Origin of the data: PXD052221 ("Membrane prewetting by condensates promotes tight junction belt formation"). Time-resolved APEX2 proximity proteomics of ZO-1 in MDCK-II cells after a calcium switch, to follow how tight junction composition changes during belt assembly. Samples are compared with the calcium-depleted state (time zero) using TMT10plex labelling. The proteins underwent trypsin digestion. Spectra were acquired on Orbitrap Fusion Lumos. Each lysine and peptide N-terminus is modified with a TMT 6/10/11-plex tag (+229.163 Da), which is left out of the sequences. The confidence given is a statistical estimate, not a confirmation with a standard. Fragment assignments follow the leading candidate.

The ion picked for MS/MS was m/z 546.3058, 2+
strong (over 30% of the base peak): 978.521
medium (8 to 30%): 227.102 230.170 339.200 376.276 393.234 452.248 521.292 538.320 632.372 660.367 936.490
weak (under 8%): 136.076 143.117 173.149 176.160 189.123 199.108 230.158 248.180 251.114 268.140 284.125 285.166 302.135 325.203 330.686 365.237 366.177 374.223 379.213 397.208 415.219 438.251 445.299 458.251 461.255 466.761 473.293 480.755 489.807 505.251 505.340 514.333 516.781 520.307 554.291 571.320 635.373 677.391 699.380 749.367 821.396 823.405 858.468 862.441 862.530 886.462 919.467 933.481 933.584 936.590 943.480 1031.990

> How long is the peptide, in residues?
Its length is 7 residues.

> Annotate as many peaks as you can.
136.076  imm(Y)
189.123  y2
230.170  whole tag
284.125  internal PEG
365.237  a1
379.213  b4-17^2
393.234  b1
397.208  y4-18
415.219  y4
452.248  b5^2
480.755  b6^2
521.292  b2
554.291  y5-17
571.320  y5
660.367  b3-17
677.391  b3
699.380  y6
886.462  b5-17
943.480  b6-17

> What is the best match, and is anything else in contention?
YQRPEGI
P(correct): 0.98

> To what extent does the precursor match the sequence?
Calculation gives m/z 546.3060, hence an error of -0.3 ppm.

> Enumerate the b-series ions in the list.
b1, b2, b3, b5 and b6.

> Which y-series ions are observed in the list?
y2, y4, y5 and y6.

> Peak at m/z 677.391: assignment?
m/z 677.391 corresponds to b3, i.e. the first 3 residues (YQR), charge 1+.